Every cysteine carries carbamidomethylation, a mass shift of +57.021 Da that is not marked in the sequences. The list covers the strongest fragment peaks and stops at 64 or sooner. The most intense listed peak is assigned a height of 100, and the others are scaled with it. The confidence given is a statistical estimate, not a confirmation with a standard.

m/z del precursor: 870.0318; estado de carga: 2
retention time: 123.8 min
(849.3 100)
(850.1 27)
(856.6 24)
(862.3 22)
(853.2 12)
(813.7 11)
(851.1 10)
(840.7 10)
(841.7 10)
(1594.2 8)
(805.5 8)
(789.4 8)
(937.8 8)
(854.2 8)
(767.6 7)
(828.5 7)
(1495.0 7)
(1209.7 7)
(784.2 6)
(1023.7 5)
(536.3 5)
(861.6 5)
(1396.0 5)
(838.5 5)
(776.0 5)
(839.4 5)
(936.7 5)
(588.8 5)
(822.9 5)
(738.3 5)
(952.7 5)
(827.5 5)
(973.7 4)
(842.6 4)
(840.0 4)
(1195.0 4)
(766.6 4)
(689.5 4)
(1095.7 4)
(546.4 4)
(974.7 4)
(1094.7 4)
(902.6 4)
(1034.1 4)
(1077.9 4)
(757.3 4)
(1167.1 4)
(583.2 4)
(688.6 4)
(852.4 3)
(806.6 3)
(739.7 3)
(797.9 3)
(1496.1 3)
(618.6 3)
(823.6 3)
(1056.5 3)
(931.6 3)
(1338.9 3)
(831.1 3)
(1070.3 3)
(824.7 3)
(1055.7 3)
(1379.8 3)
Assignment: [+43.0058]-AIRVGLLGLGTVGSGVVK
Probability correct: 30%
Other candidates: another sequence or form 70%
Measured neutral mass: 1738.049 Da
Matched peaks: {"y6": 546.4, "b7": 766.6, "b8-H2O": 805.5, "b8": 823.6, "b9": 936.7, "b11": 1094.7}

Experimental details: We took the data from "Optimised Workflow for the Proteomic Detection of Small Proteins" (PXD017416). The sample material stems from Bacillus subtilis subsp. subtilis str. 168. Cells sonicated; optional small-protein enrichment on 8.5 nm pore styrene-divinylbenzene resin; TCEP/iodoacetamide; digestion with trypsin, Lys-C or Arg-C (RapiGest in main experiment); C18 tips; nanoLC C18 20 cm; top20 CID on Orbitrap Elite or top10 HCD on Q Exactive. Recorded for this sample: strain: 168 trp+; material: cells; extract: Lys-C digest; method: LTQ Orbitrap Elite, CID. Peptides were produced with trypsin as the protease. Acquired with CID fragmentation. Fragment m/z values are accurate only to about 0.5.